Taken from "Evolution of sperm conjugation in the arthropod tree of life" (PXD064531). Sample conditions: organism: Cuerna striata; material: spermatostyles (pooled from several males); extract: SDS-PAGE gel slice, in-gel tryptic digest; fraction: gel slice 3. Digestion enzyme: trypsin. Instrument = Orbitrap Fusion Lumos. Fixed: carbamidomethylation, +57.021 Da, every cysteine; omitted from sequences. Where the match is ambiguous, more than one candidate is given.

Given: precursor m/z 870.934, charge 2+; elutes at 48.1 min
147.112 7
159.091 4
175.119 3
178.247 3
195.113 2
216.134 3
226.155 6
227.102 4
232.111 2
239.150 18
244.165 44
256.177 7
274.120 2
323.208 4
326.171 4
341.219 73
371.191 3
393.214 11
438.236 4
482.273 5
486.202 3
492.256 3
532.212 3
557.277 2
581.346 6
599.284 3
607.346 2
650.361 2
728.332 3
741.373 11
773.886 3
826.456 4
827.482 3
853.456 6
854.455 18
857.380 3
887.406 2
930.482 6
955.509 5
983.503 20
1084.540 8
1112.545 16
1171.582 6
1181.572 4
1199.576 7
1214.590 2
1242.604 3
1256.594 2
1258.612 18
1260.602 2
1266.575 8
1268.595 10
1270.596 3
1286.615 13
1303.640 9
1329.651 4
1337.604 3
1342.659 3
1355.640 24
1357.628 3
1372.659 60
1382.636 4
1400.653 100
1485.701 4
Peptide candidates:
#1 VRPEVCLEESSNPPK	99%
Molecular formula: C73H121N21O26S
Theoretical neutral mass: 1739.8512 Da
Matched intensity: 79%
Cleavages seen: 12 of 14
From protein: Uncharacterized protein (g.23122, A0A1B6FGV6)
Position in protein: 101-115
Ions assigned:
147.112 7 y(1)+
159.091 4 none
175.119 3 none
178.247 3 none
195.113 2 int(PP)
216.134 3 none
226.155 6 y(2)-H2O+
227.102 4 int(PE)
232.111 2 none
239.150 18 b(2)-NH3+
244.165 44 y(2)+
256.177 7 b(2)+
274.120 2 int(CL)
323.208 4 y(3)-H2O+
326.171 4 int(PEV)
341.219 73 y(3)+
371.191 3 none
393.214 11 none
438.236 4 y(4)-NH3+
482.273 5 b(4)+
486.202 3 int(PEVC)
492.256 3 b(8)++
532.212 3 int(CLEE)
557.277 2 none
581.346 6 b(5)+
599.284 3 int(PEVCL)
607.346 2 none
650.361 2 none
728.332 3 int(PEVCLE)
741.373 11 b(6)+
773.886 3 none
826.456 4 none
827.482 3 none
853.456 6 none
854.455 18 b(7)+
857.380 3 none
887.406 2 y(8)+
930.482 6 none
955.509 5 a(8)+
983.503 20 b(8)+
1084.540 8 none
1112.545 16 b(9)+
1171.582 6 a(10)+
1181.572 4 b(10)-H2O+
1199.576 7 b(10)+
1214.590 2 none
1242.604 3 none
1256.594 2 none
1258.612 18 a(11)+
1260.602 2 none
1266.575 8 none
1268.595 10 b(11)-H2O+
1270.596 3 none
1286.615 13 b(11)+
1303.640 9 none
1329.651 4 none
1337.604 3 none
1342.659 3 none
1355.640 24 none
1357.628 3 none
1372.659 60 a(12)+
1382.636 4 b(12)-H2O+
1400.653 100 b(12)+
1485.701 4 y(13)+